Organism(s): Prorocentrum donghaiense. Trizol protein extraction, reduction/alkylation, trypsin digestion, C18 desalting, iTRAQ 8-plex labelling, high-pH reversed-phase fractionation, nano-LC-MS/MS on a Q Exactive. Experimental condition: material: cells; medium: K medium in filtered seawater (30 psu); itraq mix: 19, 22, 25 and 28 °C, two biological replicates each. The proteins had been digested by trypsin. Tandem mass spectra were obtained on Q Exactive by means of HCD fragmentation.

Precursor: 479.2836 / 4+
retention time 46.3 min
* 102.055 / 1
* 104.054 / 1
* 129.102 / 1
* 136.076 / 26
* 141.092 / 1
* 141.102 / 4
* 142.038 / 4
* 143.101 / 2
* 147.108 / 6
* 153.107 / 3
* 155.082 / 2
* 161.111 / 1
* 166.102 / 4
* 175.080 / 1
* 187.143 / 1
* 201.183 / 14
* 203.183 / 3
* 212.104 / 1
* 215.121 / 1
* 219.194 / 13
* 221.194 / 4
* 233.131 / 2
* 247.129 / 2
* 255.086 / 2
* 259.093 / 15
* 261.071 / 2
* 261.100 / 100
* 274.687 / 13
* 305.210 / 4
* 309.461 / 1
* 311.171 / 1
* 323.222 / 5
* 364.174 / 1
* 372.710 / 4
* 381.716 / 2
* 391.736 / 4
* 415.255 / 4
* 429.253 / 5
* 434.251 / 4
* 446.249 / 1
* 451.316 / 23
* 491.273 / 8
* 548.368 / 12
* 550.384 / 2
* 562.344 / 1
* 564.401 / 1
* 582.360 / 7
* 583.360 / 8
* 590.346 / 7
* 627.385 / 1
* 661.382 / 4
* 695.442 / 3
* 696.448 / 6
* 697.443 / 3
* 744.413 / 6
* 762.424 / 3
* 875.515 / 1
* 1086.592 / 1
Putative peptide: [iTRAQ8plex]-EGVATLAASVYPK[iTRAQ8plex]
Posterior probability: 0.99
Mods: an iTRAQ 8-plex tag on the N-terminus and an iTRAQ 8-plex tag on K13 | Chemical formula: C73[13C]14H144N20[15N]2O25 | Monoisotopic mass: 1913.1083 Da | Error: -1.6 ppm | Measured neutral mass: 1913.105 Da | Residues the ladder does not order: A7-Y11
Assigned peaks: imm(E) 102.055; imm(Y) 136.076; y2²⁺ 274.687; tag ion 305.210; b1 434.251; y1 451.316; b2 491.273; y2 548.368; a3 562.344; b3 590.346; y9²⁺ 627.385; b4 661.382; b5-H2O 744.413; b5 762.424; b6 875.515; b9-H2O 1086.592